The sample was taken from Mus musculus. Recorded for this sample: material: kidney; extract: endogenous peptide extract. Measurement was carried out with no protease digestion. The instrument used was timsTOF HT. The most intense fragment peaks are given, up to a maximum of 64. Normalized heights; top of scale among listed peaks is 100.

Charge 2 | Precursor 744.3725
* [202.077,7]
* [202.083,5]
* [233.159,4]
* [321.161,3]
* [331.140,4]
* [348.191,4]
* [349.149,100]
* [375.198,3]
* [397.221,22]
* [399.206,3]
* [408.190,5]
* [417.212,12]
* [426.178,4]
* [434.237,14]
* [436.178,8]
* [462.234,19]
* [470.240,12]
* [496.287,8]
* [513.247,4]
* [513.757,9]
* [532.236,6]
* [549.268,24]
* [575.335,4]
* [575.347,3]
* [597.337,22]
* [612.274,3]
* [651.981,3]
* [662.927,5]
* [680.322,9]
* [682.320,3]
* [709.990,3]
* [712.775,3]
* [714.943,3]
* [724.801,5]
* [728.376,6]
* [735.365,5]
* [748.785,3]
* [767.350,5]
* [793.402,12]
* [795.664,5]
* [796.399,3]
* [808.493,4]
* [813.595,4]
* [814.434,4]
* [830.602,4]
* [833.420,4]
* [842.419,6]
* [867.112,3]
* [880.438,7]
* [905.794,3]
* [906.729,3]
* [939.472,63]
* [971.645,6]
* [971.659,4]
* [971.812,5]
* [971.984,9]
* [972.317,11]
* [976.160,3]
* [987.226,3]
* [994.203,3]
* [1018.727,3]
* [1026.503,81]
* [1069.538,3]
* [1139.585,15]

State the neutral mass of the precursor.
Using (m/z − 1.00728) × 2, the mass is 1486.730 Da.

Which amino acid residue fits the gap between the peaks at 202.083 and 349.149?
Gap 147.066: phenylalanine (F), residue mass 147.068.

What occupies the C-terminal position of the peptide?
Glutamine, written Q.

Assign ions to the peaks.
- y3 +HLQ, 397.22
- y4 +V, 496.29
- y5 +T, 597.34
- y6 +M, 728.38
- y7 +N, 842.42
- y8 +P, 939.47
- y8²⁺, 470.24
- y9 +S, 1026.50
- y9²⁺, 513.76
- y10 +I, 1139.59
- b2 +SN, 202.08
- b3 +F, 349.15
- b4 +I, 462.23
- b5 +S, 549.27
- b3-H2O, 331.14
- b5-NH3, 532.24
- a4, 434.24
- parent-H2O²⁺, 735.37
- int. FIS, 348.19
- int. PNMTVH, 680.32

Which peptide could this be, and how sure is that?
SNFISPNMTVHLQ
Match probability: 99%
Competing matches: nothing close

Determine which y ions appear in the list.
y3, y4, y5, y6, y7, y8, y9 and y10.

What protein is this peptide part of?
Succinyl-CoA:3-ketoacid coenzyme A transferase 1, mitochondrial (Oxct1, Q9D0K2), residues 330 to 342.